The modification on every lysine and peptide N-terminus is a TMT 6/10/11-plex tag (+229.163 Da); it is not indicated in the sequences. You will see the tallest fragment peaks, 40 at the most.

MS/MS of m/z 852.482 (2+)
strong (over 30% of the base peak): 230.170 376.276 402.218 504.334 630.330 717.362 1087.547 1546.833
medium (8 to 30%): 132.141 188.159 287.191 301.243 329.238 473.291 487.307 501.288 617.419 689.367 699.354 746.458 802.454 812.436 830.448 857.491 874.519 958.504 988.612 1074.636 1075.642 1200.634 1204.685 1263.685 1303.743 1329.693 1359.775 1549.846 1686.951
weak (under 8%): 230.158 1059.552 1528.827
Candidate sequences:
* GDVESIQEIQK [0.99]
Elemental formula: C68[13C]8H128N16[15N]2O25; Theoretical neutral mass: 1702.9507 Da; Intensity explained: 74%; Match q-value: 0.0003; Protein: Leucine-rich PPR motif-containing protein, mitochondrial (LRPPRC, A0A8C0NJH3); Protein positions: 1165-1175; Protein's organism: Canis lupus; Measured neutral mass: 1702.949 Da
Peak annotations: 376.28 y1 +K; 504.33 y2 +Q; 617.42 y3 +I; 746.46 y4 +E; 874.52 y5 +Q; 1074.64 y7 +SI; 287.19 b1 +G; 402.22 b2 +D; 501.29 b3 +V; 630.33 b4 +E; 717.36 b5 +S; 830.45 b6 +I; 958.50 b7 +Q; 1087.55 b8 +E; 1200.63 b9 +I; 487.31 y2-NH3; 857.49 y5-NH3; 699.35 b5-H2O; 812.44 b6-H2O; 473.29 a3; 689.37 a5; 802.45 a6; 1059.55 a8; 230.17 cleaved tag

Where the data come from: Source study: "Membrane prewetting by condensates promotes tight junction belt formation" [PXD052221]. Sample origin: Canis lupus familiaris. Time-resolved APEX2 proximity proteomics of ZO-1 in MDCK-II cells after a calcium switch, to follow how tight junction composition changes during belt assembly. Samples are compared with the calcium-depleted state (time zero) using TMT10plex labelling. Recorded for this sample: strain: MDCK-II. Proteins were proteolysed with trypsin. Measured on Orbitrap Fusion Lumos.